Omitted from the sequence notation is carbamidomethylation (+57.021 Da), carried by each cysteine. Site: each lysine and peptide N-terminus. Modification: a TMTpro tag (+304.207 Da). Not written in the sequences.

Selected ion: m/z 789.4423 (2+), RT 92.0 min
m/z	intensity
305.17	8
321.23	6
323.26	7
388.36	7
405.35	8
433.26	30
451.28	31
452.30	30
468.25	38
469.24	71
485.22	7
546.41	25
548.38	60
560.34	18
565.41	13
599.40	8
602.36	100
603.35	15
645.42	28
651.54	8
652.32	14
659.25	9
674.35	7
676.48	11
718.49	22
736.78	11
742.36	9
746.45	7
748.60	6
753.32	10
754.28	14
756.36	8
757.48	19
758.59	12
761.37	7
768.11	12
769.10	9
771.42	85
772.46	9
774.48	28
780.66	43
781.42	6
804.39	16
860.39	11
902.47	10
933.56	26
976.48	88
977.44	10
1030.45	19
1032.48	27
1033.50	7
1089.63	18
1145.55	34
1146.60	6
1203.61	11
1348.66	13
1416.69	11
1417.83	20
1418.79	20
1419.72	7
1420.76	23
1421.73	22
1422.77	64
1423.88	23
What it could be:
#1 QLVESDINSLR - 99%
Molecular formula: C61[13C]7H117N17[15N]2O23
Calculated mass: 1576.8745 Da
Precursor error: -2.8 ppm
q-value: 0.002
Protein match: Keratin, type I cuticular Ha3-II (KRT33B, Q14525)
Location: 153-163
Measured neutral mass: 1576.870 Da
Interpreted peaks:
305.17	8	?
321.23	6	?
323.26	7	?
388.36	7	?
405.35	8	a1+
433.26	30	b1+
451.28	31	?
452.30	30	?
468.25	38	?
469.24	71	?
485.22	7	?
546.41	25	b2+
548.38	60	?
560.34	18	?
565.41	13	?
599.40	8	?
602.36	100	y5+
603.35	15	y5+ isotope
645.42	28	b3+
651.54	8	?
652.32	14	?
659.25	9	?
674.35	7	?
676.48	11	?
718.49	22	?
736.78	11	?
742.36	9	?
746.45	7	a4+
748.60	6	?
753.32	10	?
754.28	14	?
756.36	8	b4-H2O+
757.48	19	b4-NH3+
758.59	12	?
761.37	7	?
768.11	12	?
769.10	9	?
771.42	85	?
772.46	9	?
774.48	28	b4+
780.66	43	p-H2O++
781.42	6	?
804.39	16	y7+
860.39	11	?
902.47	10	?
933.56	26	y8+
976.48	88	b6+
977.44	10	b6+ isotope
1030.45	19	?
1032.48	27	y9+
1033.50	7	y9+ isotope
1089.63	18	b7+
1145.55	34	y10+
1146.60	6	y10+ isotope
1203.61	11	b8+
1348.66	13	?
1416.69	11	?
1417.83	20	?
1418.79	20	?
1419.72	7	?
1420.76	23	?
1421.73	22	?
1422.77	64	?
1423.88	23	?

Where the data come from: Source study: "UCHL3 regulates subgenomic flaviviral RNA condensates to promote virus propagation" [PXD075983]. The analysed material came from Homo sapiens. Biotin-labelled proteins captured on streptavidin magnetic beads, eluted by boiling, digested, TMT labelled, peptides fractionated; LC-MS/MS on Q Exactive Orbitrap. Conditions of this sample: strain: HEK293; material: streptavidin pulldown of cell lysate; extract: biotinylated proteins (BASU proximity labelling, streptavidin enrichment); mixed conditions: ZIKV sfRNA-BoxB or control RNA motif, Zika virus or mock infection. Enzymatic digestion was performed using trypsin. Data were collected with CID fragmentation on Q Exactive HF. Low-resolution MS/MS; allow 0.5 m/z on fragment masses.